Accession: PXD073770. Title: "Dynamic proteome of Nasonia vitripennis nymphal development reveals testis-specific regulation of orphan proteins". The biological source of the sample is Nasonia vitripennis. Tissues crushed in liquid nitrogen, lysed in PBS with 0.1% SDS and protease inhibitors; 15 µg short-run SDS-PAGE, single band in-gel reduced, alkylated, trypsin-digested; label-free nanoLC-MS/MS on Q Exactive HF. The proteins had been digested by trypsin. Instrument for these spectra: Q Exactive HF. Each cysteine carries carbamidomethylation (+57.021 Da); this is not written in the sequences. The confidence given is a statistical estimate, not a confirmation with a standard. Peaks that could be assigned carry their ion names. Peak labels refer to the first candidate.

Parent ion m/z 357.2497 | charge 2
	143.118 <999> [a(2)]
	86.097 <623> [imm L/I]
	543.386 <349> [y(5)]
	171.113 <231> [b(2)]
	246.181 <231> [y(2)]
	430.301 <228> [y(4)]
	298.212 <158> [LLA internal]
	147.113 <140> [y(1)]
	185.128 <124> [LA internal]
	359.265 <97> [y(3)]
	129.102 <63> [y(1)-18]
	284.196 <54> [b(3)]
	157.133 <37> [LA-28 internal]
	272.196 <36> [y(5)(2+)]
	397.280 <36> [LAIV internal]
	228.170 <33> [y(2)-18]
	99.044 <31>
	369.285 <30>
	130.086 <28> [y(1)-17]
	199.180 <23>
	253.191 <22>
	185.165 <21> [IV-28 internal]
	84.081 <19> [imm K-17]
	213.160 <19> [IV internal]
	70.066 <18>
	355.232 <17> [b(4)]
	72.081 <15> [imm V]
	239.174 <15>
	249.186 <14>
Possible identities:
1. GLLAIVK (very high, 99%)
Modified residues: none
Chemical formula: C34H64N8O8
Monoisotopic mass: 712.4847 Da
Cleavages seen: 5 of 6
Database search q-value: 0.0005
Precursor neutral mass: 712.485 Da
Order not shown by the fragments: G1-L2